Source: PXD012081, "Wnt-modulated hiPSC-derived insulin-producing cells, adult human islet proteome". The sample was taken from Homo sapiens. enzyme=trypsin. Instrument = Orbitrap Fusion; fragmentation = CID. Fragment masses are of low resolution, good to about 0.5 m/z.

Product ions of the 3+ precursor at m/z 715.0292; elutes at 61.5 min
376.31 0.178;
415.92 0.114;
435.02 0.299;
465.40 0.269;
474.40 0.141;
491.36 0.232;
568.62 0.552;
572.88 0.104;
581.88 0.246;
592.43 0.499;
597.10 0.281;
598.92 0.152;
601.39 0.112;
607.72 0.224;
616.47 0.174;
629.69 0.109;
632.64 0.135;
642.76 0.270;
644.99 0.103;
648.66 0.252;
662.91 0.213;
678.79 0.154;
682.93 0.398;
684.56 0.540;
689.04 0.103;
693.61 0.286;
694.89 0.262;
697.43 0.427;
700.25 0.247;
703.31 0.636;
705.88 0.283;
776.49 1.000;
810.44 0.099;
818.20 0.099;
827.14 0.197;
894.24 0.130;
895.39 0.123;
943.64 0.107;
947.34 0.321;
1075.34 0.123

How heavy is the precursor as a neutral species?
Take the m/z, subtract 1.00728, multiply what remains by 3, and you get 2142.066 Da.

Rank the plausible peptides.
#1 [+229.1629]-QFNQTVQSSGNMTDK[+229.1629], 0.90

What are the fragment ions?
376.31 (y1) | 474.40 (y2-NH3 or b6²⁺) | 491.36 (y2 or y7²⁺) | 572.88 (b8-H2O²⁺) | 581.88 (b8²⁺) | 592.43 (y3) | 598.92 (y9²⁺) | 601.39 (b3-H2O) | 616.47 (b9-H2O²⁺) | 644.99 (b10-H2O²⁺) | 648.66 (y10²⁺) | 776.49 (b12²⁺) | 827.14 (b13²⁺) | 947.34 (b6)

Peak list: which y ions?
y1, y3, y9 and y10.

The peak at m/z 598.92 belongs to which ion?
Peak at m/z 598.92, assigned y9²⁺: the last 9 residues (QSSGNMTDK), charge 2+.

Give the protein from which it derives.
Hepatocyte nuclear factor 1-beta (HNF1B, P35680), residues 182 to 196.

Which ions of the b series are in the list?
b6, b8, b12 and b13.